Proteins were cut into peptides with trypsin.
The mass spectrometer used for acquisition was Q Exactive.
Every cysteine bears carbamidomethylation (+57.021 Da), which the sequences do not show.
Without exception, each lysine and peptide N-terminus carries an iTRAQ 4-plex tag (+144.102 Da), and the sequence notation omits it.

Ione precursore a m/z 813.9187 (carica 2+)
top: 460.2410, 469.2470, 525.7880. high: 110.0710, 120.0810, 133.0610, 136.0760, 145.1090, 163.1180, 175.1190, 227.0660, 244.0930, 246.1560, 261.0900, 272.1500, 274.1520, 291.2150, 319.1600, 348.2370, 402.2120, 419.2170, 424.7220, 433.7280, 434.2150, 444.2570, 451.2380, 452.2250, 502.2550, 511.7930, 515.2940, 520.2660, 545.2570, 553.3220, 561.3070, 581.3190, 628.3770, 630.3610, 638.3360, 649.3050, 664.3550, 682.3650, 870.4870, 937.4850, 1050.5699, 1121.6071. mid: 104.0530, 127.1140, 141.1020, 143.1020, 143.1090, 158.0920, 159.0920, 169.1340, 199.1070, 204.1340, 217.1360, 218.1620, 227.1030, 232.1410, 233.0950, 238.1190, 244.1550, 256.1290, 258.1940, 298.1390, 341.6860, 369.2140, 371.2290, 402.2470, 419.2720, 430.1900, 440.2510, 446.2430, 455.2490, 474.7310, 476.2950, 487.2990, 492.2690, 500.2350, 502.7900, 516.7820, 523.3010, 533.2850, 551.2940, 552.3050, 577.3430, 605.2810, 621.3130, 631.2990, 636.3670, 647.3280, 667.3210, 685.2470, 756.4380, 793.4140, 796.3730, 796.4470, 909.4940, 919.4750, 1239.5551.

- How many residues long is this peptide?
  Its length is 14 residues.

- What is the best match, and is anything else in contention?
  IGEHTPSALAIMEN - 0.99

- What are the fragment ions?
  469.2470 b8 2+
525.7880 b9 2+
460.2410 b8-H2O 2+
682.3650 b5
433.7280 b7 2+
561.3070 b10 2+
1121.6071 b10
581.3190 b4
244.0930 y2-H2O
145.1090 cleaved tag
424.7220 b7-H2O 2+
937.4850 b8
110.0710 H immonium
664.3550 b5-H2O
1050.5699 b9
444.2570 b3
133.0610 y1
553.3220 a4
919.4750 b8-H2O
516.7820 b9-H2O 2+
256.1290 internal PSA
104.0530 M immonium
552.3050 b10-H2O 2+
440.2510 internal PSALA
909.4940 a8
238.1190 internal PSA-H2O
258.1940 b1
369.2140 internal PSAL

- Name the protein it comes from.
  Fructose-bisphosphate aldolase A (Aldoa, P05064), residues 154 to 167.

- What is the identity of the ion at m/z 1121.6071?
  m/z 1121.6071 is due to b10, that is, the first 10 residues (IGEHTPSALA), charge 1+.

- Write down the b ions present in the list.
  b1, b3, b4, b5, b7, b8, b9 and b10.